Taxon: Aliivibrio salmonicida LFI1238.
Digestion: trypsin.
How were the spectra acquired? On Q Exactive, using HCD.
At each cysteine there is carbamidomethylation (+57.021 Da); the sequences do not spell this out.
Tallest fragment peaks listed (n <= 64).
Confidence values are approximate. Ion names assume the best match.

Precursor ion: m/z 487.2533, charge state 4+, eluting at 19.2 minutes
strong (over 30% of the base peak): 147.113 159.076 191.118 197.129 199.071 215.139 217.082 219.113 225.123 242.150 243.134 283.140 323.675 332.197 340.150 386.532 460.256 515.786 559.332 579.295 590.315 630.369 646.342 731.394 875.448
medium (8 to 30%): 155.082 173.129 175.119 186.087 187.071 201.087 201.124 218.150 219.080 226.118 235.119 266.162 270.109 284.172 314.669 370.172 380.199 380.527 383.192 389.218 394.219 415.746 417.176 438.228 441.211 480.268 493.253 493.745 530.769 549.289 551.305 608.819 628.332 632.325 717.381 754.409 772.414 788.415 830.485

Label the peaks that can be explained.
- 646.34: y5
- 219.11: b2
- 191.12: a2
- 579.30: y11²⁺
- 283.14: internal PGQ
- 386.53: y11³⁺
- 147.11: y1
- 332.20: b3
- 875.45: y8
- 323.68: y5²⁺
- 460.26: b4
- 284.17: y2
- 438.23: y8²⁺
- 530.77: y10²⁺
- 788.42: y7
- 717.38: y6
- 549.29: y4
- 266.16: y2-H2O
- 394.22: y3-H2O
- 493.75: y9-NH3²⁺
- 493.25: y9-H2O²⁺
- 441.21: internal PGQSA
- 370.17: internal PGQS
- 389.22: internal FLQ

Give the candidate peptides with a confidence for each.
AFLQISEPGQSAAPHQHK
Est. probability: 99%